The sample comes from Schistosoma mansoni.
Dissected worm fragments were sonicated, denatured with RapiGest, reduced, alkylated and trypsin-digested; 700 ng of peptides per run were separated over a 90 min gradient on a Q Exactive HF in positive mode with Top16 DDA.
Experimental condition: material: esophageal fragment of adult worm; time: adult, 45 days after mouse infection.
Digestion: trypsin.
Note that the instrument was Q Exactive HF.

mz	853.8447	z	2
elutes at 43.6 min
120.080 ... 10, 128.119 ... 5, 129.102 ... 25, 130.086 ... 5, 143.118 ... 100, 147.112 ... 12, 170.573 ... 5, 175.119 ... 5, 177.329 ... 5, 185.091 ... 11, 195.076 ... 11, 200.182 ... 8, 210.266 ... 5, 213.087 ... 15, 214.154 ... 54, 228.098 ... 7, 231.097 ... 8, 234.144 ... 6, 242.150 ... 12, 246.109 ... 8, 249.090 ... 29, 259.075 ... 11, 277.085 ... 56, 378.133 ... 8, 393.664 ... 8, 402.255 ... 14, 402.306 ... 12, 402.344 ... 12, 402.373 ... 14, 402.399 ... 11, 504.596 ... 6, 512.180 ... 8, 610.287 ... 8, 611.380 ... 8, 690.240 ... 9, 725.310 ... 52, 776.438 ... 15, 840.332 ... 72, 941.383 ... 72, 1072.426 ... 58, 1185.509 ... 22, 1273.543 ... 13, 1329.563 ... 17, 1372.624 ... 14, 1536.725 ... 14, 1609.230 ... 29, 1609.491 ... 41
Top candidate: M[Oxidation]ETGSIMTN[Deamidated]DNDFSK [very high]
Elemental formula: C68H107N17O30S2
Intensity explained: 53%
Cleavages seen: 10 of 14
Precursor neutral mass: 1705.675 Da
Stretches of unproven order: M1-E2, G4-S5, N11-F13
What each peak is: y1 (147.11), y2 (234.14), y5 (610.29), y6 (725.31), y7 (840.33), y8 (941.38), y9 (1072.43), y10 (1185.51), y12 (1329.56), b2 (277.09), b3 (378.13), y1-18 (129.10), y1-17 (130.09), b2-64 (213.09), b2-18 (259.08), a2 (249.09), internal-TGS-18 (228.10), internal-ET (231.10), internal-TGS (246.11), immonium F (120.08)